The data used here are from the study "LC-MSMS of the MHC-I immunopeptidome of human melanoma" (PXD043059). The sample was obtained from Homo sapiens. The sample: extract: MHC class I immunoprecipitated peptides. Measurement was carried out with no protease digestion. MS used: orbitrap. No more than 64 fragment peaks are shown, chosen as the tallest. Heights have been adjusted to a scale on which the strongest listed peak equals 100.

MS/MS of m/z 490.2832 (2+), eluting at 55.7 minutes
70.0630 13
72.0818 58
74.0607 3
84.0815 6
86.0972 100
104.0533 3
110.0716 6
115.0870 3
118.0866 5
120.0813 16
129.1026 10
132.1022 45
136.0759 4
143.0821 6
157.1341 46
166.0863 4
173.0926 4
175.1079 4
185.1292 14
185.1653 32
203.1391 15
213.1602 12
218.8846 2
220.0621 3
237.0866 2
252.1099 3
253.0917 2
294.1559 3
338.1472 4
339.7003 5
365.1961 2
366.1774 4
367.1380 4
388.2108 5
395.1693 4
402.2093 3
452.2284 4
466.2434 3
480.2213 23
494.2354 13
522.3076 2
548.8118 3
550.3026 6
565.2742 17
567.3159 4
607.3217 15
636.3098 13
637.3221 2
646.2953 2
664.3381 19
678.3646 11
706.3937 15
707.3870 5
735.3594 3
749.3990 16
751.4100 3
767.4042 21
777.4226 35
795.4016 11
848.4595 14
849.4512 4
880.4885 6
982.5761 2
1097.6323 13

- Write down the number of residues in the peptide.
  It contains 10 residues.

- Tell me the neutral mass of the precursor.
  Evaluating 2 × (m/z − 1.00728) gives 978.552 Da.

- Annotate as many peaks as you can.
  y1 = 132.1022; y2 = 203.1391; y6 = 567.3159; y8 = 767.4042; y9 = 880.4885; b2 = 213.1602; b5 = 550.3026; b6 = 607.3217; b7 = 706.3937; b8 = 777.4226; b9 = 848.4595; y2-H2O = 185.1292; y7-H2O = 678.3646; y8-H2O = 749.3990; a2 = 185.1653; a5 = 522.3076; internal-AA-CO = 115.0870; internal-AA = 143.0821; internal-HGV = 294.1559; internal-AEH = 338.1472; internal-HGVA = 365.1961; internal-AEHG = 395.1693; V immonium = 72.0818; L/I immonium = 86.0972; H immonium = 110.0716

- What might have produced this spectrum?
  VLAEHGVAAL
Reliability: 99%

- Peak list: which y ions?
  y1, y2, y6, y8 and y9.

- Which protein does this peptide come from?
  Acyl-CoA synthetase short-chain family member 3, mitochondrial (ACSS3, Q9H6R3), residues 381 to 390.

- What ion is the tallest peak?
  m/z 86.0972, ion L/I immonium, the immonium ion of leucine or isoleucine.